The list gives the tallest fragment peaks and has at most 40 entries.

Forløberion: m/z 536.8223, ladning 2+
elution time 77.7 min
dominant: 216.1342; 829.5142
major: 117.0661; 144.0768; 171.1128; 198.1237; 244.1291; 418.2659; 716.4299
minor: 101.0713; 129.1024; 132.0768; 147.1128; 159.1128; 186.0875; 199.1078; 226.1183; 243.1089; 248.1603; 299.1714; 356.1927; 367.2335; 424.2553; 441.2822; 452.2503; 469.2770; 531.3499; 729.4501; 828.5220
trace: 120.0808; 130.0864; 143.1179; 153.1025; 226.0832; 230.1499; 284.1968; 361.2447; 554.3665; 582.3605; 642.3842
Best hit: [Carbamidomethyl]-SVLGQLGITK (prob. 70%); or other (prob. 30%)
Neutral mass: 1071.630 Da
Interpreted peaks: 101.0713 is immonium Q, 117.0661 is a1, 129.1024 is y1-H2O, 130.0864 is y1-NH3, 143.1179 is int(LG-CO), 147.1128 is y1, 171.1128 is int(LG), 186.0875 is int(GQ), 216.1342 is a2, 226.1183 is b2-H2O, 230.1499 is y2-H2O, 244.1291 is b2, 248.1603 is y2, 284.1968 is int(LGI), 299.1714 is int(LGQ), 356.1927 is int(GQLG), 361.2447 is y3, 418.2659 is y4, 531.3499 is y5, 642.3842 is y6-NH3, 716.4299 is y7, 829.5142 is y8

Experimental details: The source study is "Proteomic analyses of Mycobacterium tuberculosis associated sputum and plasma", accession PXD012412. Organisms in this study: Mycobacterium tuberculosis and Homo sapiens. Sample details: extract: FASP tryptic digest. Peptides were generated by digestion with trypsin. Instrument = Q Exactive; fragmentation = HCD.